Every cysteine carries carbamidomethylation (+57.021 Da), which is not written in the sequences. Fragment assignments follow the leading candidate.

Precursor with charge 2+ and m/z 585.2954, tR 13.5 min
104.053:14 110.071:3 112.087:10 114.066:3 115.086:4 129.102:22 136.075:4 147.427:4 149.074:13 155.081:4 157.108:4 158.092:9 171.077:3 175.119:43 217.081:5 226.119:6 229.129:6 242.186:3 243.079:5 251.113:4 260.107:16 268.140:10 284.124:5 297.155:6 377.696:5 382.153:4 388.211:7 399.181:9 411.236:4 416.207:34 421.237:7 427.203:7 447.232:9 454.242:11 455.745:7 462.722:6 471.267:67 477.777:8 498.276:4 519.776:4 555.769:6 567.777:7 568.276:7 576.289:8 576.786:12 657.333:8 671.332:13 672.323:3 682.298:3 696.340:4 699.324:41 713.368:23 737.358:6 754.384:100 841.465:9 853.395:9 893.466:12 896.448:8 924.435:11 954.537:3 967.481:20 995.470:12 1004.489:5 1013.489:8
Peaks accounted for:
  104.053 Imm-M
  112.087 Imm-R-NH3
  155.081 PG internal
  157.108 y1-H2O
  158.092 y1-NH3
  175.119 y1
  226.119 PGA internal
  229.129 y2-NH3
  243.079 b2-NH3
  260.107 b2
  284.124 PGE internal
  297.155 PGAA internal
  377.696 y8 2+
  388.211 a3
  399.181 b3-NH3
  416.207 b3
  427.203 b8 2+
  447.232 y9-NH3 2+
  454.242 y5-NH3
  455.745 y9 2+
  462.722 b9 2+
  471.267 y5
  519.776 y10 2+
  576.289 precursor-H2O 2+
  576.786 precursor-NH3 2+
  657.333 y7
  671.332 a6
  682.298 b6-NH3
  699.324 b6
  737.358 y8-NH3
  754.384 y8
  853.395 b8
  893.466 y9-NH3
  924.435 b9
  967.481 a10
  995.470 b10
Best match: MQRPGEPGAAR [99%]
Mods: none
Theoretical neutral mass: 1168.5771 Da
Precursor mass error: -0.7 ppm
Share of listed intensity explained: 75%
Precursor neutral mass: 1168.576 Da
Residues the ladder does not order: G5-E6, P7-G8

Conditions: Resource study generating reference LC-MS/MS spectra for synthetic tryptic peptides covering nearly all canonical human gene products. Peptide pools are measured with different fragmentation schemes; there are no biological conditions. Sample conditions: run type: standard. Tandem mass spectra were obtained by HCD. These are synthetic peptides, not a digest.